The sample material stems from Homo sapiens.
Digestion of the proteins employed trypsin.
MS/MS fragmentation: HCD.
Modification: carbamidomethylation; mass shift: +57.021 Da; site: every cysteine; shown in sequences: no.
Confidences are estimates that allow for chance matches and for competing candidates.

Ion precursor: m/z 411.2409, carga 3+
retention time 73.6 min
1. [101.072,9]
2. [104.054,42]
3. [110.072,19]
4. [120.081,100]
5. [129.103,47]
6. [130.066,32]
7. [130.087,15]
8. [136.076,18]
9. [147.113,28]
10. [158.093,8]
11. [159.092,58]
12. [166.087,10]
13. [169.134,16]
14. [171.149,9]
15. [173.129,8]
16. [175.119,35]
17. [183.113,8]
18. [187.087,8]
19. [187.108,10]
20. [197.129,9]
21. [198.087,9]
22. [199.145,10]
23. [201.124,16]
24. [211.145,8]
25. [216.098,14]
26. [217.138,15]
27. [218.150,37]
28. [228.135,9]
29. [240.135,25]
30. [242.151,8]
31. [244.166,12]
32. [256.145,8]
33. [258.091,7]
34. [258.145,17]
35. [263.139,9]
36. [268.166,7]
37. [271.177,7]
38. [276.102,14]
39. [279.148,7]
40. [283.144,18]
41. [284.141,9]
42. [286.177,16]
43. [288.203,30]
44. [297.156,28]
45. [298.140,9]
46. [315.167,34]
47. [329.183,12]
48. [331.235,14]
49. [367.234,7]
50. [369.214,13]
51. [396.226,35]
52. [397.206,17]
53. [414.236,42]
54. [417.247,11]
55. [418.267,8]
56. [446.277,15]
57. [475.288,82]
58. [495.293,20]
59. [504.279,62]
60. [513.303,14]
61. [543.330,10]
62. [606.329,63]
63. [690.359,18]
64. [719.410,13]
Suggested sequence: QSVVVLMGSLAK
Confidence: firm
Lower-ranked matches: none found
PTMs: none
Chemical formula: C54H98N14O16S
Calculated monoisotopic mass: 1230.7006 Da
Error: +0.2 ppm
Intensity explained: 55%
Organism: Homo sapiens
Peak annotations:
101.072	a1
104.054	M immonium
129.103	y1-H2O
130.087	y1-NH3
147.113	y1
171.149	internal-VV-CO
187.108	internal-SV
198.087	b2-H2O
199.145	internal-VV
201.124	y2-NH3
216.098	b2
218.150	y2
240.135	internal-GSL-H2O
258.091	internal-MGS-H2O
258.145	internal-GSL
268.166	internal-SVV-H2O
276.102	internal-MGS
286.177	internal-SVV
297.156	b3-H2O
298.140	b3-NH3
315.167	b3
329.183	internal-GSLA
331.235	y3
396.226	b4-H2O
397.206	b4-NH3
414.236	b4
418.267	y4
475.288	y5
495.293	b5-H2O
513.303	b5
543.330	y11-H2O++
606.329	y6
719.410	y7